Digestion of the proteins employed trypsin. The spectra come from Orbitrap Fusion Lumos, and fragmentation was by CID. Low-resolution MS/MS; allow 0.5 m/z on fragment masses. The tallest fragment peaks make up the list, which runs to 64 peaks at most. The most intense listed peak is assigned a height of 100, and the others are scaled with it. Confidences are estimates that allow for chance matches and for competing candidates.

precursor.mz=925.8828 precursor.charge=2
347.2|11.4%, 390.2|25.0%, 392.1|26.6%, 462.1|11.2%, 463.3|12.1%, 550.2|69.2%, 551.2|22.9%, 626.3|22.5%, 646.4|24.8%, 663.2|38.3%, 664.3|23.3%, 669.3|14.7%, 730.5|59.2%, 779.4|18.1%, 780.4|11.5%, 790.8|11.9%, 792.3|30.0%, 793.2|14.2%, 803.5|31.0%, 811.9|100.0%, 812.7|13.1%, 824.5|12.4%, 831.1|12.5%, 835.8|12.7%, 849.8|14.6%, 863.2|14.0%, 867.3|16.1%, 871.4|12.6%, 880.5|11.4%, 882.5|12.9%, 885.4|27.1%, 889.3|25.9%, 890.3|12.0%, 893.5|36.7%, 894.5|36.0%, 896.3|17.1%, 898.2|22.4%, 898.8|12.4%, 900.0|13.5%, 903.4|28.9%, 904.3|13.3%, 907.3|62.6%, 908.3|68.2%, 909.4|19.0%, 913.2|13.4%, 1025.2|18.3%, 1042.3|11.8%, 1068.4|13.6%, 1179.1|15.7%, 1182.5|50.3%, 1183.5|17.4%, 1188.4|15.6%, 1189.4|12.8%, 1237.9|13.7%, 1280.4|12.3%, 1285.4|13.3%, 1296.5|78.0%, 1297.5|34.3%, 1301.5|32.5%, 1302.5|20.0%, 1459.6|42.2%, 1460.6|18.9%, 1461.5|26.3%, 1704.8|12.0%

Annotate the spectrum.
390.2	y4
550.2	y5
663.2	y6
792.3	y7
1068.4	y9
1182.5	y10
1296.5	y11
1459.6	y12
730.5	y12++
811.9	y13++
392.1	b3
669.3	b5
1188.4	b9
1301.5	b10
1461.5	b11
1704.8	b14
903.4	y8-H2O
1042.3	b8-NH3
551.2	y5 M+1
793.2	y7 M+1
904.3	y8-H2O M+1
1183.5	y10 M+1
1189.4	b9 M+1
1297.5	y11 M+1
1302.5	b10 M+1
1460.6	y12 M+1

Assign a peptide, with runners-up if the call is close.
DIYYNNM(ox)EEIC(cam)GGEK
Probability correct: 0.99
Next best: -

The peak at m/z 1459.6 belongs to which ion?
The peak at m/z 1459.6 belongs to y12, i.e. the last 12 residues (YNNMEEICGGEK), charge 1+.

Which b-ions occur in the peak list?
b3, b5, b9, b10, b11 and b14.

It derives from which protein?
Atlastin-3 (Atl3, Q91YH5), residues 361 to 375.

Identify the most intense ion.
The signal at m/z 811.9 corresponds to y13++, namely the last 13 residues (YYNNMEEICGGEK), charge 2+.